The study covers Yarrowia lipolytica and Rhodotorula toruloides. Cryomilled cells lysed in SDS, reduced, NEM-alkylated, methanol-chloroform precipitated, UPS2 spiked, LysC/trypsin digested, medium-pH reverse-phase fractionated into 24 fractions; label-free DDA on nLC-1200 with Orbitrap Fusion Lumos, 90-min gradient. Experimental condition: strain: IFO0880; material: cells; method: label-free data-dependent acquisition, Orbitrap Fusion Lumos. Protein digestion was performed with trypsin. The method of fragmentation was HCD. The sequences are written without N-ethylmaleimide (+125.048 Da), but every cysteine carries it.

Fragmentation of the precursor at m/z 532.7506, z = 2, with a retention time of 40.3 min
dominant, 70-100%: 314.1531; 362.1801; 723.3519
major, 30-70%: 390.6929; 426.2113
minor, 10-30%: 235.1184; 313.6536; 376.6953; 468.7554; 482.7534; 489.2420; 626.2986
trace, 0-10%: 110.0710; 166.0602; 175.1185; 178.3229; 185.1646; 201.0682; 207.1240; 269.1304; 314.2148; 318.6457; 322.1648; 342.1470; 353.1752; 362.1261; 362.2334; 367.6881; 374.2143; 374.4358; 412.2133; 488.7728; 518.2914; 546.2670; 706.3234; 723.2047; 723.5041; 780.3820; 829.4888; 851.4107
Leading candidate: CIPHDQAR (prob. 99%)
Theoretical neutral mass: 1063.4869 Da
Precursor error: -0.3 ppm
Share of listed intensity explained: 62%
Measured neutral mass: 1063.487 Da
Labelled peaks: 362.18 is y6 2+, 723.35 is y6, 314.15 is a2, 313.65 is y5 2+, 489.24 is y4, 235.12 is int(PH), 626.30 is y5, 342.15 is b2, 374.21 is y3, 353.18 is y6-H2O 2+, 110.07 is imm(H), 201.07 is a1, 175.12 is y1, 207.12 is int(PH-CO), 706.32 is y6-NH3